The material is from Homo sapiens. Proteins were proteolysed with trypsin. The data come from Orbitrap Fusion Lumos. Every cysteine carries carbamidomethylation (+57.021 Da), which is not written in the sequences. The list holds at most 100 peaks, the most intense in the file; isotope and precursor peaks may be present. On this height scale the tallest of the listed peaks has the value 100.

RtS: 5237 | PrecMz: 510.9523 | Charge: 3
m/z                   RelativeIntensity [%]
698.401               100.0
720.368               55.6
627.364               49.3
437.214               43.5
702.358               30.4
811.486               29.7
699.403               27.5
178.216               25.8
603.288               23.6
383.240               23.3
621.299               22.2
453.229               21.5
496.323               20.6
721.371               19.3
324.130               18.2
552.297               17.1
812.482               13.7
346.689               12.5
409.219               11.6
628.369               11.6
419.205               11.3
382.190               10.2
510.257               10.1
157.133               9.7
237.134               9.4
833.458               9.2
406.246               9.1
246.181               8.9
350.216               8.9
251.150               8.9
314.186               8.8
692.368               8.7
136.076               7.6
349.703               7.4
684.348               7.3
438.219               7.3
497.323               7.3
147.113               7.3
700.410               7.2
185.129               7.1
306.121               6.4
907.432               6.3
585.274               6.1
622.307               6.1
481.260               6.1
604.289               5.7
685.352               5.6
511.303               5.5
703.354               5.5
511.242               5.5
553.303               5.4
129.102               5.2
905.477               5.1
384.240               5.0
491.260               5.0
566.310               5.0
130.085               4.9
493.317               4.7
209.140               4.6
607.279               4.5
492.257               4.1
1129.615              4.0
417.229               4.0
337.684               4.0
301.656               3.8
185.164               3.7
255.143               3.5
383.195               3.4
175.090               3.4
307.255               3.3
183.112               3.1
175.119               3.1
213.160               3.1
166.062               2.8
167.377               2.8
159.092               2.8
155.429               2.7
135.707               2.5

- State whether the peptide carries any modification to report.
  None.

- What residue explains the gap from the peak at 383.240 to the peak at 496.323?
  The difference is 113.083, which corresponds to leucine or isoleucine (L/I), residue mass 113.084.

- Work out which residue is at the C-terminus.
  That is lysine (K).

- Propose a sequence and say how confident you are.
  EGHLPSVLAMIHVK
ID confidence: 0.99

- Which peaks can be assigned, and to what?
  129.10 [y1-H2O], 130.09 [y1-NH3], 147.11 [y1], 157.13 [int(LA-CO)], 185.13 [int(LA)], 185.16 [int(VL-CO)], 209.14 [int(HV-CO)], 213.16 [int(VL)], 237.13 [int(HV)], 246.18 [y2], 251.15 [int(HL)], 306.12 [b3-H2O], 314.19 [y5^2], 324.13 [b3], 349.70 [y6^2], 350.22 [int(IHV)], 382.19 [int(MIH)], 383.20 [int(MIH)+i], 383.24 [y3], 384.24 [y3+i], 406.25 [y7^2], 409.22 [a4], 417.23 [b8^2], 419.21 [b4-H2O], 437.21 [b4], 438.22 [b4+i], 453.23 [int(AMIH)], 481.26 [int(MIHV)], 496.32 [y4], 497.32 [y4+i], 603.29 [b6-H2O], 604.29 [b6-H2O+i], 621.30 [b6], 622.31 [b6+i], 627.36 [y5], 628.37 [y5+i], 692.37 [a7], 698.40 [y6], 699.40 [y6+i], 700.41 [y6+2i], 702.36 [b7-H2O], 720.37 [b7], 721.37 [b7+i], 811.49 [y7], 812.48 [y7+i], 833.46 [b8]

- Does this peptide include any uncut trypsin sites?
  No missed cleavages.